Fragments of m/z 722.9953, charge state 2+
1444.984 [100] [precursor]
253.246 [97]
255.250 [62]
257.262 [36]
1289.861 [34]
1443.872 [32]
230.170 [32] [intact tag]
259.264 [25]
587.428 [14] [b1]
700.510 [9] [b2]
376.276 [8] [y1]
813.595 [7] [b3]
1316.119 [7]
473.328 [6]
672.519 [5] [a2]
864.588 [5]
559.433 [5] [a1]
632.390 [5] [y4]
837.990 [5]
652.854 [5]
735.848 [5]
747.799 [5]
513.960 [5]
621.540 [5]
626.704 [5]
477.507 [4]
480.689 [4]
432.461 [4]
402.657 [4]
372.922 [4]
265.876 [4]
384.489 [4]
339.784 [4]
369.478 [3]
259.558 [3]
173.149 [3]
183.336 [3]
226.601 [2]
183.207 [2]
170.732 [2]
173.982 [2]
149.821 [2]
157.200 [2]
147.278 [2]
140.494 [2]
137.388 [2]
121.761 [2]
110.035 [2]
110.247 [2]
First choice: [TMT6plex]-K[TMT6plex]ILGQAK[TMT6plex]
How sure: probable, 85%
Molecular formula: C58[13C]12H124N13[15N]3O15
Bonds covered: 4 of 6
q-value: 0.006
Source protein: Elongation factor 1-gamma (KIW84_040009, A0A9D4X517)
Neutral mass: 1443.976 Da

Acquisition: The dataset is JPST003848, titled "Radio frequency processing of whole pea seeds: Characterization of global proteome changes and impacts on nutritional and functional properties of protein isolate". Organism(s): Lathyrus oleraceus subsp. oleraceus. Conditions of this sample: material: seed protein isolate. Proteolysis: trypsin. Mass spectrometer: Q Exactive.